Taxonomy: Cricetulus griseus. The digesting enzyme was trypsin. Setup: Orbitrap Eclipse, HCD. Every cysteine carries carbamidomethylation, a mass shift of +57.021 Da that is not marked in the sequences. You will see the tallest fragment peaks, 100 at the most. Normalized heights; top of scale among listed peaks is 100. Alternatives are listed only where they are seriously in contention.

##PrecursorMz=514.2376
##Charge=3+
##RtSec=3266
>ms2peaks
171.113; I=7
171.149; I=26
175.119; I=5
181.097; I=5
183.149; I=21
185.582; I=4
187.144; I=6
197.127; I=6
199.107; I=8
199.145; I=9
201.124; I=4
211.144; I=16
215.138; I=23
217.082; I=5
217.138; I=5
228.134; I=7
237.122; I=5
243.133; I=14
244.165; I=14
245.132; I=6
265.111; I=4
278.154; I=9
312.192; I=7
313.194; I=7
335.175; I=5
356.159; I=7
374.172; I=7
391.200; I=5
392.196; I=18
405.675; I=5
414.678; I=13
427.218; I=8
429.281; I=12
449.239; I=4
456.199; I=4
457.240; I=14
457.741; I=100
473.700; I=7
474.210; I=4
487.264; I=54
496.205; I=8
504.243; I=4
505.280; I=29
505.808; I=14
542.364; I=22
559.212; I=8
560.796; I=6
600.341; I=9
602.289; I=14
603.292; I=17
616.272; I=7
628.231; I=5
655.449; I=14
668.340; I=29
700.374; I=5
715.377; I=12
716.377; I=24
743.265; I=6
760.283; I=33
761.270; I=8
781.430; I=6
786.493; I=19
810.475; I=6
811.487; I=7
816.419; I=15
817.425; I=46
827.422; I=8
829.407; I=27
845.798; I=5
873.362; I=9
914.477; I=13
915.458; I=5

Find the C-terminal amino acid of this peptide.
Lysine (K).

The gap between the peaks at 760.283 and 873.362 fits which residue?
A gap of 113.079 fits leucine or isoleucine (L/I), residue mass 113.084.

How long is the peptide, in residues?
The peptide is 13 residues long.

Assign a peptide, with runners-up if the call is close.
GDRDDSNLYINMK (99%)

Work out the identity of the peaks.
278.154 y2; 392.196 y3; 505.280 y4; 559.212 b5; 628.231 b6-H2O; 668.340 y5; 743.265 b7-NH3; 760.283 b7; 781.430 y6; 873.362 b8

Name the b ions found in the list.
b5, b7 and b8.

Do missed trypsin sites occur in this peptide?
Yes: after R3 (1 in all).